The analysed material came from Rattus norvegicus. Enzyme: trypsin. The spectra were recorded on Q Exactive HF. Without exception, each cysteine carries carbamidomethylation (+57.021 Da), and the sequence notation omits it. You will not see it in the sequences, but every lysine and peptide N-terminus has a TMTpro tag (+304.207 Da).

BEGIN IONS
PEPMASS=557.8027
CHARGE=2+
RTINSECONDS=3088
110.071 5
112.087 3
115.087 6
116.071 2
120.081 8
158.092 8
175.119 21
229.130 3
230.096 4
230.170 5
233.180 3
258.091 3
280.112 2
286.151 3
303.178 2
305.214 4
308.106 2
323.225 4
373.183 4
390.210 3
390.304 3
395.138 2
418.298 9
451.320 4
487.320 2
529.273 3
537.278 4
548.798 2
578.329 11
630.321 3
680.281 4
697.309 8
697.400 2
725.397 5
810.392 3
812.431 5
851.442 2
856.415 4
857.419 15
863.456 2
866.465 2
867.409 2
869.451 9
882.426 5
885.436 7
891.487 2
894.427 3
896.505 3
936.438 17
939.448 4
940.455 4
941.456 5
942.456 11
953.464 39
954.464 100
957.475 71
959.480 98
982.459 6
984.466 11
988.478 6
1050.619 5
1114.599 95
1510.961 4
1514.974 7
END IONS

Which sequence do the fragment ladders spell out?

From precursor m/z 557.8027 and charge 2+, the neutral mass comes to 1113.591 Da.

The y series is read from the C-terminus and starts from water plus a proton (19.018):
y1 175.119: +156.101 = R
y? 303.178: +128.059 = a gap that may be Q, or A + G (this step gives no order)
y? 390.210: +87.032 = S
y? 537.278: +147.068 = F
y? 697.309: +160.031 = C(+57.02)
Gap from the last y ion to MH+: 417.29 = L/I with the terminal +304.21

The b series is read from the N-terminus and starts from a proton (1.007):
b1 418.298: +417.291 = L/I with the terminal +304.21
b2 578.329: +160.031 = C(+57.02)
b3 725.397: +147.068 = F
b4 812.431: +87.034 = S
b5 869.451: +57.020 = G
Difference between MH+ less water and the last b ion: 227.14 = a gap that may be A + R, or L/I + N, or Q + V (this step gives no order)

The complement of y 175.119 lies 71.04 from b 869.451: A

The matched peptide reads LCFSGAR and has a calculated mass of 1113.593 Da. Caveat: nothing in these steps tells L from I.

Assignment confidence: 0.99
Annotated peaks: imm R-NH3 (112.087), imm F (120.081), y1-NH3 (158.092), y1 (175.119), y2-NH3 (229.130), y3-NH3 (286.151), y3 (303.178), cleaved tag (305.214), y4-NH3 (373.183), y4 (390.210), a1 (390.304), b1 (418.298), y5 (537.278), precursor-H2O^2 (548.798), b2 (578.329), y6-NH3 (680.281), y6 (697.309), a3 (697.400), b3 (725.397), b4 (812.431), b5-H2O (851.442), b5 (869.451), precursor (1114.599)